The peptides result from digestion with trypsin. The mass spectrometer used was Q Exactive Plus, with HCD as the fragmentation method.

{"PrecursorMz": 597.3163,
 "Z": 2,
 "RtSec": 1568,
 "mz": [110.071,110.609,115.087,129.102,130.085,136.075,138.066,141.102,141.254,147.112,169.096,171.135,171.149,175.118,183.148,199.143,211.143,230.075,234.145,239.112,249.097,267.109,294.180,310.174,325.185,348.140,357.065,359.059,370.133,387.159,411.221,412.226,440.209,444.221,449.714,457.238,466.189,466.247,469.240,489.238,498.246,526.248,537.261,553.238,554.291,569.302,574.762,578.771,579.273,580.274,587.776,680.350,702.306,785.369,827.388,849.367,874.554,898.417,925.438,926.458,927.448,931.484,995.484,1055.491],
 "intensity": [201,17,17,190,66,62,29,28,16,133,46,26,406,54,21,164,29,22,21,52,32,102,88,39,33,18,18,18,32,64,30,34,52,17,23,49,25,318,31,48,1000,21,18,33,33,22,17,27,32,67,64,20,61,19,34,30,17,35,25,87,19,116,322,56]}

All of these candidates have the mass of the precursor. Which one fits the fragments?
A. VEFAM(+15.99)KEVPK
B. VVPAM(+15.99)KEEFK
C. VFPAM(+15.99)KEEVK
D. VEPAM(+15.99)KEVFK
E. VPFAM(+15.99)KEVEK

Pick B, VVPAM(+15.99)KEEFK.

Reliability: very high
Ion assignments:
147.112  y1
294.180  y2
680.350  y5
827.388  y6
898.417  y7
449.714  y7++
995.484  y8
498.246  y8++
199.143  b2
129.102  y1-H2O
130.085  y1-NH3
931.484  y8-CH4SO
466.247  y8-CH4SO++
489.238  y8-H2O++
171.149  a2
141.102  int(PA-CO)
169.096  int(PA)
702.306  int(PAM(+15.99)KEE)